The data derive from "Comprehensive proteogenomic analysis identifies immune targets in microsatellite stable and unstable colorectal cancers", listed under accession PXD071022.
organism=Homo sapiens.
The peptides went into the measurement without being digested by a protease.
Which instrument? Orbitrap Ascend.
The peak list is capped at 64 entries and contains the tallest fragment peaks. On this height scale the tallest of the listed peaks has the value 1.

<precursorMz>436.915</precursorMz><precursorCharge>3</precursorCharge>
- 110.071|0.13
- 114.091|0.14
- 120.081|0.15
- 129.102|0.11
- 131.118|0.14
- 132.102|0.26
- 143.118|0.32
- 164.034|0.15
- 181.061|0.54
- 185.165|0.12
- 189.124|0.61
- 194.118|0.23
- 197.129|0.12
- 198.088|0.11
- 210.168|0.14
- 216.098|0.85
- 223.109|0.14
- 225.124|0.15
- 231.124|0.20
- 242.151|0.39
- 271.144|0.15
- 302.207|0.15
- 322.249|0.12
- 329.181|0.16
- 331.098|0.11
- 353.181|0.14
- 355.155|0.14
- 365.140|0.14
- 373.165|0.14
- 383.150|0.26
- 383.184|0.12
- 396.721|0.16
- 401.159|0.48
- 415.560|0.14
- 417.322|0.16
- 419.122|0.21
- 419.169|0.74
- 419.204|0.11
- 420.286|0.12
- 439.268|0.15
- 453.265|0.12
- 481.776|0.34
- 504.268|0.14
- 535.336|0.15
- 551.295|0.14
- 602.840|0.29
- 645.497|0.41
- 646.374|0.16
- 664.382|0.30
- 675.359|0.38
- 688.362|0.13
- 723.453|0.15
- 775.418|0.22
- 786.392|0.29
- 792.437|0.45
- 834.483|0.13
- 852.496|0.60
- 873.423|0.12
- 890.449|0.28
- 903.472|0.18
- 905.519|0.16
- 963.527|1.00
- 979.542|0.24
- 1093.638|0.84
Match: SQLQEGKHVIGL
Assignment confidence: 0.99
Also possible: nothing close
Chemical formula: C57H97N17O18; Share of listed intensity explained: 38%; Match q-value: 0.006; Measured neutral mass: 1307.723 Da; Order not shown by the fragments: S1-Q2, G6-V9
Fragment matches: {"110.071": "imm. H", "114.091": "y(1)-18", "132.102": "y(1)", "189.124": "y(2)", "198.088": "b(2)-18", "216.098": "b(2)", "302.207": "y(3)", "329.181": "b(3)", "481.776": "y(9)-18(2+)", "504.268": "b(9)(2+)", "602.840": "y(11)-17(2+)", "723.453": "y(7)", "834.483": "y(8)-18", "852.496": "y(8)", "890.449": "b(8)-18", "963.527": "y(9)-17", "1093.638": "y(10)"}